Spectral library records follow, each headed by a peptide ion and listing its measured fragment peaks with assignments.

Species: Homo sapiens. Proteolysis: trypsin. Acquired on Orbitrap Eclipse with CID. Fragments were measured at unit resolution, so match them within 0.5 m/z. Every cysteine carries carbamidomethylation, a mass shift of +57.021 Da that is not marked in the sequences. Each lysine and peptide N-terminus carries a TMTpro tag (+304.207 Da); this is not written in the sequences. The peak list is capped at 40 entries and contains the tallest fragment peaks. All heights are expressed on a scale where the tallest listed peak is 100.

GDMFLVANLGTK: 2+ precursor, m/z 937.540
451.31 , 32 (y1+)
609.36 , 43 (y3+)
722.44 , 19 (y4+)
755.33 , 21 (b4+)
836.46 , 29 (y5+)
838.55 , 19
868.52 , 38 (b5+)
886.82 , 16
889.39 , 17
899.83 , 17
905.35 , 100
906.19 , 26
907.50 , 69 (y6+)
908.66 , 17 (y6+ iso1)
910.58 , 29
911.25 , 21
915.69 , 28
917.28 , 34
919.40 , 18
920.34 , 30
928.77 , 21 (precursor-H2O++)
967.56 , 44 (b6+)
1006.62 , 25 (y7+)
1038.47 , 33 (b7+)
1119.66 , 20 (y8+)
1152.63 , 20 (b8+)
1180.07 , 16
1265.72 , 28 (b9+)
1266.73 , 22 (y9+)
1325.73 , 27
1326.87 , 18
1327.91 , 19
1328.95 , 18
1713.01 , 18
1713.94 , 24
1715.98 , 20
1716.99 , 23
1717.92 , 18
1718.98 , 32
1719.93 , 17
Confidence: 0.99